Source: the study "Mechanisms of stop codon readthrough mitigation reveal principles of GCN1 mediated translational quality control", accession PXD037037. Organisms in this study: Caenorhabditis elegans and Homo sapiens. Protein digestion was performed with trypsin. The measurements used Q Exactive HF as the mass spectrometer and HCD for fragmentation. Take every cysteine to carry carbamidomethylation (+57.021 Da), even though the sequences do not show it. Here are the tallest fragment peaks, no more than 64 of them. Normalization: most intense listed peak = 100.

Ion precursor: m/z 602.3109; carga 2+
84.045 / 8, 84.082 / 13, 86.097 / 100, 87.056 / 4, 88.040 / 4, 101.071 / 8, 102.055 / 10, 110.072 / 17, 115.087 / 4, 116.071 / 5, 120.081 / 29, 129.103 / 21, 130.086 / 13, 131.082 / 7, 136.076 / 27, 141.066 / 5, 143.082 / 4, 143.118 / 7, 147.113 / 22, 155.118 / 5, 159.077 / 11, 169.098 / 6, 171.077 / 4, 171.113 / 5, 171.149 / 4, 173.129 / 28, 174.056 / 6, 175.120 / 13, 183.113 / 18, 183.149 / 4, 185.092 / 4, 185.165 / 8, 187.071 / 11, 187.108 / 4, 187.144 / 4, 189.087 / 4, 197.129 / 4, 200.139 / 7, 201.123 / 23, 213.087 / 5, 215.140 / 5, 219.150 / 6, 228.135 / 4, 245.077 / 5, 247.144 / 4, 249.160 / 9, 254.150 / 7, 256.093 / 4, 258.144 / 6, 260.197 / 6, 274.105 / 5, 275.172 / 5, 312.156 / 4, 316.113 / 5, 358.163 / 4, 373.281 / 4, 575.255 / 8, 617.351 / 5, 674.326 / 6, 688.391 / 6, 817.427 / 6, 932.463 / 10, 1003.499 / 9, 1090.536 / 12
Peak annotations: y1 147.11; y2 260.20; y3 373.28; y5 617.35; y6 688.39; y7 817.43; y8 932.46; y9 1003.50; y10 1090.54; b2 201.12; y1-18 129.10; y1-17 130.09; b2-18 183.11; b3-18 254.15; a2 173.13; internal SA-28 131.08; internal SA-18 141.07; internal SA 159.08; internal AD 187.07; internal DE 245.08; internal SAD-18 256.09; internal SAD 274.11; internal ADE 316.11; internal DEL 358.16; Imm-E-18 84.05; Imm-K-17 84.08; Imm-L/I 86.10; Imm-D 88.04; Imm-E 102.06
Peptide candidates:
- LSADEADELLK, probability 99%
Mods: none; Bonds covered: 9 of 10; From protein: Myosin, essential light chain (mlc-3, P53014); Residues: 116-126; Organism: Caenorhabditis elegans; Precursor neutral mass: 1202.607 Da; Stretches of unproven order: D7-E8